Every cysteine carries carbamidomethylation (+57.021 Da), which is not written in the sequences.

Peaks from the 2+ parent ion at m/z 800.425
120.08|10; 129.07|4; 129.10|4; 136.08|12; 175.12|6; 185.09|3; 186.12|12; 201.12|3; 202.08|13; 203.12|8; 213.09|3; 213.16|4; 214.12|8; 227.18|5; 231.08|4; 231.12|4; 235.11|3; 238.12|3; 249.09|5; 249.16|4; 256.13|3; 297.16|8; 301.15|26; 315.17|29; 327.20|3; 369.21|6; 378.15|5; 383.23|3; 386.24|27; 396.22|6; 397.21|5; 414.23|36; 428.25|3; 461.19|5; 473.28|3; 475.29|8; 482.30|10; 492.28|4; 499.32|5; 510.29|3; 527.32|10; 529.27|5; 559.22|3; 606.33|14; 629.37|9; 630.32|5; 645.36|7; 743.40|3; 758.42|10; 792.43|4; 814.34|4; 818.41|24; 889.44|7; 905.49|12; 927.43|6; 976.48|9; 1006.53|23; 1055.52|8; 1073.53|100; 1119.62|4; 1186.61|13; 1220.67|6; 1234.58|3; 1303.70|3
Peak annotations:
- 1073.53: y10
- 414.23: b4
- 315.17: b3
- 386.24: a4
- 301.15: internal-SNV
- 818.41: y7
- 606.33: y5
- 202.08: internal-SN
- 1186.61: y11
- 186.12: internal-NV-CO
- 527.32: b5
- 976.48: y9
- 475.29: y4
- 297.16: b3-H2O
- 214.12: internal-NV
- 1055.52: y10-H2O
- 889.44: y8
- 369.21: internal-LPSA
- 396.22: b4-H2O
- 499.32: a5
- 397.21: b4-NH3
- 213.16: internal-VL
- 129.10: y1-H2O
- 185.09: internal-PS
- 327.20: internal-NVL
- 559.22: internal-PDMSQ
- 213.09: internal-PD
- 510.29: b5-NH3
- 238.12: internal-PSA-H2O
- 201.12: b2
- 256.13: internal-PSA
Ranked matches: {"LSNVLPSAPDMSQLK": "99%"}
Modifications: none
Molecular formula: C69H118N18O23S
Calculated mass: 1598.8338 Da
Intensity explained: 67%
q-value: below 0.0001
From protein: ADP-ribosylation factor GTPase-activating protein 3 (arfgap3, A0A8C4IXA8)
Residues: 487-501
Species: Dicentrarchus labrax
Neutral mass: 1598.835 Da
Order not shown by the fragments: L1-S2, P9-D10, S12-K15

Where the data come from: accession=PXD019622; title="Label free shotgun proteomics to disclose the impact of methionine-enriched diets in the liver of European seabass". Source organism: Dicentrarchus labrax. For digestion, trypsin was used. Instrument of acquisition: Q Exactive.